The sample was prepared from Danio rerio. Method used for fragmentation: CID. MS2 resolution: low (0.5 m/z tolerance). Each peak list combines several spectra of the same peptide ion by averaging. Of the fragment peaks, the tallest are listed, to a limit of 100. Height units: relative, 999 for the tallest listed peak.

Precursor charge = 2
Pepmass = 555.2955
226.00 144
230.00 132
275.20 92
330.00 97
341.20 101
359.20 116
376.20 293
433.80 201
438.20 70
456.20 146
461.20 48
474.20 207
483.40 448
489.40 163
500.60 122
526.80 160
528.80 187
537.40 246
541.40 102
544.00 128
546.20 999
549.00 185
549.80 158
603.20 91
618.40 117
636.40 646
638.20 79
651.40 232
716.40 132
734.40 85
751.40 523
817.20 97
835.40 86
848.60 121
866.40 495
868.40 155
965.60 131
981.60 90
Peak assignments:
| m/z | ion |
|---|---|
| 275.20 | y2 |
| 376.20 | y3 |
| 489.40 | y4 |
| 636.40 | y5 |
| 751.40 | y6 |
| 866.40 | y7 |
| 433.80 | y7^2 |
| 965.60 | y8 |
| 483.40 | y8^2 |
| 526.80 | y9^2 |
| 474.20 | b5 |
| 835.40 | b8 |
| 618.40 | y5-18 |
| 341.20 | b4-18 |
| 456.20 | b5-18 |
| 603.20 | b6-18 |
| 716.40 | b7-18 |
| 359.20 | b4 or y3-17 |
| 734.40 | b7 or y6-17 |
| 546.20 | precursor-18^2 |
Best match: GSVDDFLTKK
Est. probability: 99%
Modified residues: none
Chemical formula: C49H80N12O17
Matched intensity: 69%
Backbone bonds with an ion: 8 of 9
Residues the ladder does not order: none